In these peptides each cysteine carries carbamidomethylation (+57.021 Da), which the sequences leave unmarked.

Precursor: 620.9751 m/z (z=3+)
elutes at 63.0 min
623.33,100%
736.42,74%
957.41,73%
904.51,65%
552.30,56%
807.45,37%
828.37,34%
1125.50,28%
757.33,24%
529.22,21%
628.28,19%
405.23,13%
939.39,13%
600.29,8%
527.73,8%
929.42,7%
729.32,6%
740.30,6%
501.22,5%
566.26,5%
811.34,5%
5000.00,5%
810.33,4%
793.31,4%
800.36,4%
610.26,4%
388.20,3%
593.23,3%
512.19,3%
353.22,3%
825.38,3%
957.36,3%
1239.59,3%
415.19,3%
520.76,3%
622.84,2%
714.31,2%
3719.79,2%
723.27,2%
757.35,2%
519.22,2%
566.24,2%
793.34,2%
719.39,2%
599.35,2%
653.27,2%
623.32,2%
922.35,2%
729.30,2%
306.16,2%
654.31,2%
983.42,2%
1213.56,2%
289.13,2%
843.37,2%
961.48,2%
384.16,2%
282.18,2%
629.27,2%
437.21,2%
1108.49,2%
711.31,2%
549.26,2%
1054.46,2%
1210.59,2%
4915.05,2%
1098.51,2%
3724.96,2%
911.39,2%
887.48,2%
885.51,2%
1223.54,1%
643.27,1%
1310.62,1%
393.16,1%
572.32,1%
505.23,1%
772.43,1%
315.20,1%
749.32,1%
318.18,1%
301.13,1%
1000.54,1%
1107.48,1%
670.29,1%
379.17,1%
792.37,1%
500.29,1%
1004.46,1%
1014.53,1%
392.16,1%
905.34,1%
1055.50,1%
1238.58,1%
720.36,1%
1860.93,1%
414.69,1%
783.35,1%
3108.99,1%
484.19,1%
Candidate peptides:
1) NNYHVEAEPALAFVMR (confidence 99%)
PTMs: none
Molecular formula: C83H125N23O24S
Matched intensity: 84%
Precursor neutral mass: 1859.903 Da
Residues whose order the peaks leave open: N1-Y3, M15-R16
Assignments:
282.18,internal-PAL
289.13,y2-NH3
301.13,internal-YH
306.16,y2
318.18,internal-AFV
353.22,internal-PALA
379.17,b6++
388.20,y3-NH3
392.16,b3
405.23,y3
414.69,b7++
437.21,internal-HVEA
500.29,internal-PALAF
501.22,a4
512.19,b4-NH3
519.22,b9-NH3++
527.73,b9++
529.22,b4
552.30,y4
599.35,internal-PALAFV
600.29,a5
623.33,y5
628.28,b5
719.39,y6-NH3
736.42,y6
740.30,b6-NH3
757.33,b6
800.36,a7
807.45,y7
811.34,b7-NH3
828.37,b7
887.48,y8-NH3
904.51,y8
929.42,a8
939.39,b8-H2O
957.41,b8
1054.46,b9
1107.48,b10-H2O
1108.49,b10-H2O iso1
1125.50,b10
1210.59,a11
1238.58,b11

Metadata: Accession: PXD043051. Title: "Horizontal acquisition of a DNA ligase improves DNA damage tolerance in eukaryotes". Species: Adineta vaga. Proteins were digested with trypsin. Instrument | timsTOF Pro.